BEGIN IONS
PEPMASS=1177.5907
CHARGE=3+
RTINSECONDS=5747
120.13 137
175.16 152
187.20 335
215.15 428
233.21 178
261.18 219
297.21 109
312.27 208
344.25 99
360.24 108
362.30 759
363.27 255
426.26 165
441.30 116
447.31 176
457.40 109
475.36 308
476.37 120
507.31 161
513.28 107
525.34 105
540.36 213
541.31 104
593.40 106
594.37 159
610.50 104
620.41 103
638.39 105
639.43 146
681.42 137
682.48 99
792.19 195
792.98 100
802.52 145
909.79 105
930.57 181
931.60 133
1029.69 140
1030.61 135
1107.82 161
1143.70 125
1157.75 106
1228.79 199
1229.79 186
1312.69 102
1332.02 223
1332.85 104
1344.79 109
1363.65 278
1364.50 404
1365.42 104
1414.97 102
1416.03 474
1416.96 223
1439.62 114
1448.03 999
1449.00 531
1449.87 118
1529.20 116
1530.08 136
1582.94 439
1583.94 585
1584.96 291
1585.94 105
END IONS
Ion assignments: 120.13 = imm. F; 175.16 = y1; 187.20 = a2; 215.15 = b2; 312.27 = y2; 344.25 = b3-H2O; 362.30 = b3; 363.27 = b3 M+1; 441.30 = y3; 457.40 = b4-H2O; 475.36 = b4; 476.37 = b4 M+1; 540.36 = y4; 620.41 = b5-H2O; 638.39 = b5; 639.43 = y5; 792.19 = y14++; 802.52 = y6; 930.57 = y7; 931.60 = y7 M+1; 1029.69 = y8; 1157.75 = y9; 1228.79 = y10; 1229.79 = y10 M+1; 1363.65 = y24++; 1529.20 = y27++; 1582.94 = y14
Likeliest peptide: TIFLYPAPQAESPIM[Oxidation]C[Carbamidomethyl]IPAADAQVQYVVEHR, probability 99%
Chemical formula: C159H244N40O47S2
Calculated monoisotopic mass: 3529.7374 Da
Mass error: +3.6 ppm
Cleavages seen: 16 of 30
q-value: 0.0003
Species: Toxoplasma gondii

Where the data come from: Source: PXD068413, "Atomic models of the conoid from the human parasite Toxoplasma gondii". Species: Toxoplasma gondii. The peptides come from proteins digested with trypsin. MS instrument: Orbitrap Eclipse. The fragment scans are low resolution (about ±0.5 m/z).